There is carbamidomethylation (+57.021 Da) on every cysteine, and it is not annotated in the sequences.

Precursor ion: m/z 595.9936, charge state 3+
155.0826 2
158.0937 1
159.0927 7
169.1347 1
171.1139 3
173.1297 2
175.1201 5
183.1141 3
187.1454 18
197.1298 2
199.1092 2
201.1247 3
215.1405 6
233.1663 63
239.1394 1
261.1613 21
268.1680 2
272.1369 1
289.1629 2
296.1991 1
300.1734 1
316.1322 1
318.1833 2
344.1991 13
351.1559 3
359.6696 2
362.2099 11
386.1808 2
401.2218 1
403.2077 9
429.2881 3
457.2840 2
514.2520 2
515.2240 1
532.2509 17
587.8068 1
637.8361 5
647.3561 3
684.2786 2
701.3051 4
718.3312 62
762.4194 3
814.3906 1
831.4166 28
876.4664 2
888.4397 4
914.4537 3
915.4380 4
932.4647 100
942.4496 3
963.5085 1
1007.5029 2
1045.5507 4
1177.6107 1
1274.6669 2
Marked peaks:
762.4194 → y6
876.4664 → y7 +N
1007.5029 → y8 +M
1177.6107 → y10 +GI
1274.6669 → y11 +P
637.8361 → y11 2+
201.1247 → b2 +VT
647.3561 → y5-H2O
183.1141 → b2-H2O
296.1991 → b3-H2O
173.1297 → a2
Best match: VTIPTPGIMNPNEFKK
Estimated probability: 0.90
Formula: C81H132N20O23S
Monoisotopic mass: 1784.9495 Da
Organism: Bombyx mori
Neutral mass: 1784.959 Da
Stretches of unproven order: V1-T2, I3-T5, G7-I8, P11-K16
Likely interfering peptide: FITLWENNR/2 at m/z 596.81, with y1 175.1201, b2 261.1613, y2 289.1629, b3 362.2099, y3 403.2077, y4 532.2509, y5 718.3312, y6 831.4166, y7 932.4647, y8 1045.5507

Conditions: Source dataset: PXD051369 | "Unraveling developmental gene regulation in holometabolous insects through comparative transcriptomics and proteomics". Taxonomy: Bombyx mori. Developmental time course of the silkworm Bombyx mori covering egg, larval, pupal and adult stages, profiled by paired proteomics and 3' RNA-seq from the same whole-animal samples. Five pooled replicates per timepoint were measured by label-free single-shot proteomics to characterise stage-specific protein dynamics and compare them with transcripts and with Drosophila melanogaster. Experimental condition: material: whole animal; time: egg, freshly laid (white); stage: egg. The enzyme used for digestion was trypsin. MS/MS on Orbitrap Exploris 480, fragmentation by HCD.